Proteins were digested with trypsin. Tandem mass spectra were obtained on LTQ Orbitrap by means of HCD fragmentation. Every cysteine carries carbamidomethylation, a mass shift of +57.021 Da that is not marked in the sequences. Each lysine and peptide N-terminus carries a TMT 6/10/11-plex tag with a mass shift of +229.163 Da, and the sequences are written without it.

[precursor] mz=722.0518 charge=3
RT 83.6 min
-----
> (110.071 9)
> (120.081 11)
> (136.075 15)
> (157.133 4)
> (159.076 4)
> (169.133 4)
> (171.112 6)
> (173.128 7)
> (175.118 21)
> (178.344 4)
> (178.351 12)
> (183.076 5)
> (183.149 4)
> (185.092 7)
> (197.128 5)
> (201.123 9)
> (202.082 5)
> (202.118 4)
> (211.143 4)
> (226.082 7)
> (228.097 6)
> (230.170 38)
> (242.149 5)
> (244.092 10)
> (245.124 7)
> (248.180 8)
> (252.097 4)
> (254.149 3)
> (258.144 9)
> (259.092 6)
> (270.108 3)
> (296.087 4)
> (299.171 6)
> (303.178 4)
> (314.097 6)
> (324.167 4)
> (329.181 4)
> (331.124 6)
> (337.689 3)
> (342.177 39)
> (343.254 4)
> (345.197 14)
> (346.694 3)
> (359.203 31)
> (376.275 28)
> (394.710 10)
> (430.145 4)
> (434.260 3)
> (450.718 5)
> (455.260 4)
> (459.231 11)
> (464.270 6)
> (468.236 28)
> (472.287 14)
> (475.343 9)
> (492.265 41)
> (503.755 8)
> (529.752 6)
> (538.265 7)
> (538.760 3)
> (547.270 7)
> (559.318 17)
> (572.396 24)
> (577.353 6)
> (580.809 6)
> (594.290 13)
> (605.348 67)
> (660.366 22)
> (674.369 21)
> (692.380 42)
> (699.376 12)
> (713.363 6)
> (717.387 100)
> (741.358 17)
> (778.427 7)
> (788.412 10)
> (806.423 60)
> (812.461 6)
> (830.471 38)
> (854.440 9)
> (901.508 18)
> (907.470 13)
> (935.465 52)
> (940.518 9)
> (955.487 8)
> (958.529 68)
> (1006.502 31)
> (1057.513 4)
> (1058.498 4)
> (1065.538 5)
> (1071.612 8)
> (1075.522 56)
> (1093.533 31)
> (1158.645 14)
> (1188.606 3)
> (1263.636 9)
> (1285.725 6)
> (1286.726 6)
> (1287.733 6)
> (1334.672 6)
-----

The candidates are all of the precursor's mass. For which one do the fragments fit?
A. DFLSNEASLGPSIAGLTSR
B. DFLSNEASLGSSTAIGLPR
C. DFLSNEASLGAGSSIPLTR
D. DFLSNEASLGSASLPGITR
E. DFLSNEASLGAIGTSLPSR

The answer is E, DFLSNEASLGAIGTSLPSR.

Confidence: confident, 99%
Identified fragments:
ion	m/z
Imm-F	120.081
int(AS)	159.076
int(LG)	171.112
int(LS-CO)	173.128
y1	175.118
int(LP-CO)	183.149
int(PS)	185.092
int(LS)	201.123
int(SN)	202.082
int(LP)	211.143
int(NE-H2O)	226.082
tag ion	230.170
int(LGA)	242.149
int(NE)	244.092
y2-NH3	245.124
int(SLG)	258.144
int(GAIG)	299.171
int(ASLG)	329.181
int(SNE)	331.124
y3-NH3	342.177
b1	345.197
y3	359.203
y4-NH3	455.260
a2	464.270
y4	472.287
b2	492.265
y5	559.318
a3	577.353
b3	605.348
y6	660.366
b4-H2O	674.369
b4	692.380
y7-H2O	699.376
y7	717.387
a5	778.427
b5-H2O	788.412
b5	806.423
y8-H2O	812.461
y8	830.471
y9	901.508
a6	907.470
b6	935.465
y10-H2O	940.518
y10	958.529
b7	1006.502
a8	1065.538
y11	1071.612
b8-H2O	1075.522
b8	1093.533
y12	1158.645
b9-H2O	1188.606
b10	1263.636
b11	1334.672